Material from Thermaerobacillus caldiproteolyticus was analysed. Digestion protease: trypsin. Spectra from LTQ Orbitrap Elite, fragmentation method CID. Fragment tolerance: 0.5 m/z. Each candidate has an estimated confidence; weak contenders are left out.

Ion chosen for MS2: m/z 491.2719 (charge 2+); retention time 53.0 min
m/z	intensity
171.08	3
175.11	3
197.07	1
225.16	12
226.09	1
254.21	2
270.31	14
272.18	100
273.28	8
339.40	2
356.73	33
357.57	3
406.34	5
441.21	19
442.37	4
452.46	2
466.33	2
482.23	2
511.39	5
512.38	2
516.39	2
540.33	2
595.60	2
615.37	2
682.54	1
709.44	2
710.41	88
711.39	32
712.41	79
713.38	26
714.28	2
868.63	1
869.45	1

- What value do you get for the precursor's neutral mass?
  980.529 Da, obtained as 2 × (m/z − 1.00728).

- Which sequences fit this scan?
  IGVPVEDPR, probability 0.99

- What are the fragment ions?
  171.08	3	b2
175.11	3	y1
197.07	1	unknown
225.16	12	unknown
226.09	1	unknown
254.21	2	y2-H2O
270.31	14	b3
272.18	100	y2
273.28	8	unknown
339.40	2	unknown
356.73	33	y6 2+
357.57	3	unknown
406.34	5	y7 2+
441.21	19	unknown
442.37	4	unknown
452.46	2	unknown
466.33	2	b5
482.23	2	unknown
511.39	5	unknown
512.38	2	unknown
516.39	2	y4
540.33	2	unknown
595.60	2	unknown
615.37	2	unknown
682.54	1	unknown
709.44	2	unknown
710.41	88	b7
711.39	32	b7 isotope
712.41	79	y6
713.38	26	y6 isotope
714.28	2	unknown
868.63	1	unknown
869.45	1	unknown

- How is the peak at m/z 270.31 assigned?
  m/z 270.31 corresponds to b3, i.e. the first 3 residues (IGV), charge 1+.

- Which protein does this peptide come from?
  Inorganic pyrophosphatase (ppa, A0A7V9Z377), residues 98 to 106.

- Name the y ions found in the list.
  y1, y2, y4, y6 and y7.